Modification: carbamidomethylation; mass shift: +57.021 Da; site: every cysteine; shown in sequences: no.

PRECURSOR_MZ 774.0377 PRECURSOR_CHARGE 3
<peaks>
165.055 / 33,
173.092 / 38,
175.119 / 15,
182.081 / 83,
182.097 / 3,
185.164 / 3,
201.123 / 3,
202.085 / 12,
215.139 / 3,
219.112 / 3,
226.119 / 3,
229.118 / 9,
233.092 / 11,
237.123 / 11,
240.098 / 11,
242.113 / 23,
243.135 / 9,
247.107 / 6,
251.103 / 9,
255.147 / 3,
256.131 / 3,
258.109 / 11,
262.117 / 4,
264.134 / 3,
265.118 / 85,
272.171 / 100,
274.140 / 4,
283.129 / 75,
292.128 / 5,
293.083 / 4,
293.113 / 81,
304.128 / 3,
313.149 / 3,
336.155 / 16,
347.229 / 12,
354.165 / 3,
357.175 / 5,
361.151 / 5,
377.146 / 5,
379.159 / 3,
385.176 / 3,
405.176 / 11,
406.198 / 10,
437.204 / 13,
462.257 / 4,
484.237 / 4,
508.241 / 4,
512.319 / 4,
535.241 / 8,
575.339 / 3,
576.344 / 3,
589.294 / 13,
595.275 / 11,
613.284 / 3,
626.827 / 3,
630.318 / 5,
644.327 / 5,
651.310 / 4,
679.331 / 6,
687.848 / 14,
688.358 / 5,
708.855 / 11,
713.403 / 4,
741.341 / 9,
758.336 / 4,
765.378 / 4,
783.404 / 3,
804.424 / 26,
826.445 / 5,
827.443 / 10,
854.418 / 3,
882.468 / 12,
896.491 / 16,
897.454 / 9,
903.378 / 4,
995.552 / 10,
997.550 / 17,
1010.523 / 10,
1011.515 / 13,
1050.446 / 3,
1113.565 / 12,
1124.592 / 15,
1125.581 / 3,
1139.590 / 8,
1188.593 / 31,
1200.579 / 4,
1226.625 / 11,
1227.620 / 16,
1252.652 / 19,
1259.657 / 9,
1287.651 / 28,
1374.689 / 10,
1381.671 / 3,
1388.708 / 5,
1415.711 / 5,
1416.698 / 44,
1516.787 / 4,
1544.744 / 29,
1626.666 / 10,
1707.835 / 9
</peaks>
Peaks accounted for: internal-AT at 173.092; y1 at 182.081; internal-EV-CO at 201.123; internal-EL-CO at 215.139; internal-EV at 229.118; internal-YS-H2O at 233.092; internal-EQ-H2O at 240.098; internal-EL at 243.135; internal-YS at 251.103; internal-PTG at 256.131; internal-EQ at 258.109; internal-QY-CO at 264.134; a2 at 265.118; internal-TAT at 274.140; y2 at 283.129; internal-QY at 292.128; b2 at 293.113; y3-H2O at 336.155; y3 at 354.165; internal-VEQ at 357.175; internal-QYS-H2O at 361.151; internal-QYS at 379.159; b3 at 406.198; y4-H2O at 437.204; internal-PTGEV at 484.237; y5-H2O at 508.241; internal-LELR at 512.319; b4 at 535.241; y6-H2O at 595.275; y6 at 613.284; b5-H2O at 630.318; b11++ at 644.327; b12++ at 708.855; y7-H2O at 758.336; b6 at 804.424; b14++ at 854.418; b10 at 1188.593; a11 at 1259.657; b11 at 1287.651; a12 at 1388.708; b12 at 1416.698; b13 at 1544.744; b14 at 1707.835
Ranking:
* YELELRPTGEVEQYSATATY (99%)
Calculated mass: 2319.0907 Da | Precursor mass error: +0.3 ppm | Bonds covered: 12 of 19 | Neutral mass: 2319.091 Da | Termini: one end was not made by the enzyme | Residues the ladder does not order: Y1-E2, L5-R6, P7-E10, S15-T17

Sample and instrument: The protease used was trypsin. Instrument used: Q Exactive Plus.